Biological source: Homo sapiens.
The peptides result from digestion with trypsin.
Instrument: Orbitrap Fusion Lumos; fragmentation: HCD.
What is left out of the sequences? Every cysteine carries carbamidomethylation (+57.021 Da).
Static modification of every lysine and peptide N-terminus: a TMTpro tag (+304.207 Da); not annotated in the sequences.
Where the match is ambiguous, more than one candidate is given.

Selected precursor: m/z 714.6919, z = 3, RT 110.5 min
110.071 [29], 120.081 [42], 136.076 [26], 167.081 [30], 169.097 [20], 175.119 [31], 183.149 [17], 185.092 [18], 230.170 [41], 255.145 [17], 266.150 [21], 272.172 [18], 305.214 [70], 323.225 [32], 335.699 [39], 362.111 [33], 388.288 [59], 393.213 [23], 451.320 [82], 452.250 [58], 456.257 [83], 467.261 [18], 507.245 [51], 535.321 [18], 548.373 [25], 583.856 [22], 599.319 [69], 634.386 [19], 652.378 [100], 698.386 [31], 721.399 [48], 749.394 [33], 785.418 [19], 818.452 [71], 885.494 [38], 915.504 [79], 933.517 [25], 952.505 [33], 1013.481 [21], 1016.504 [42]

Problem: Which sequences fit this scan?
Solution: M[Oxidation]FVSSSGLPPS[Phospho]PVPSPR
Probability: 0.99
Competing matches: none close

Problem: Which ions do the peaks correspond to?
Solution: 120.081 [Imm-F], 167.081 [internal PS-H2O], 175.119 [y1], 185.092 [internal PS], 255.145 [y2-NH3], 272.172 [y2], 305.214 [intact tag], 362.111 [internal PPS[Phospho]], 452.250 [b1], 456.257 [y4], 507.245 [y9(2+)], 535.321 [b2-CH4SO], 599.319 [b2], 634.386 [b3-CH4SO], 652.378 [y6], 698.386 [b3], 721.399 [y7-H3PO4], 785.418 [b4], 818.452 [y8-H3PO4], 915.504 [y9-H3PO4], 952.505 [b7-CH4SO], 1013.481 [y9], 1016.504 [b7]